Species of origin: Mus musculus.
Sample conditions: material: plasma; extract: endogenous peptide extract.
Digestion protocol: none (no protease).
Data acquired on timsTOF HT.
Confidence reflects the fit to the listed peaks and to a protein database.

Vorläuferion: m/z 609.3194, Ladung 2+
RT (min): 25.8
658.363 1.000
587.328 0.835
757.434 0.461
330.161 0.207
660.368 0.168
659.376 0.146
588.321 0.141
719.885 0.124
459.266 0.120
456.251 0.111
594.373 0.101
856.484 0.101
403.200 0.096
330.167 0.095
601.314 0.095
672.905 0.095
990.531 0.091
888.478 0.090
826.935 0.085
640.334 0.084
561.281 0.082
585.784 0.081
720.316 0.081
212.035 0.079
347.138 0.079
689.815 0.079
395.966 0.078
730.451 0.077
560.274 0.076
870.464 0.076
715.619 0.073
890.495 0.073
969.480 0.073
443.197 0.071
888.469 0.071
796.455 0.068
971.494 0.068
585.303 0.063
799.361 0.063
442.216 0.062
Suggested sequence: DITMVAGGLGRQ
Confidence in the match: fairly confident
Modified residues: none
Monoisotopic mass: 1216.6234 Da
Precursor mass error: +0.7 ppm
Matched intensity: 49%
Backbone bonds with an ion: 4 of 11
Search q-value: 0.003
Observed mass: 1216.624 Da
Annotated peaks: {"y_7": 658.363, "y_6": 587.328, "y_8": 757.434, "y_4-NH3": 456.251, "int TMVA": 403.200, "b_3": 330.167, "b_5": 560.274, "b_4-H2O": 443.197, "y_9": 888.469}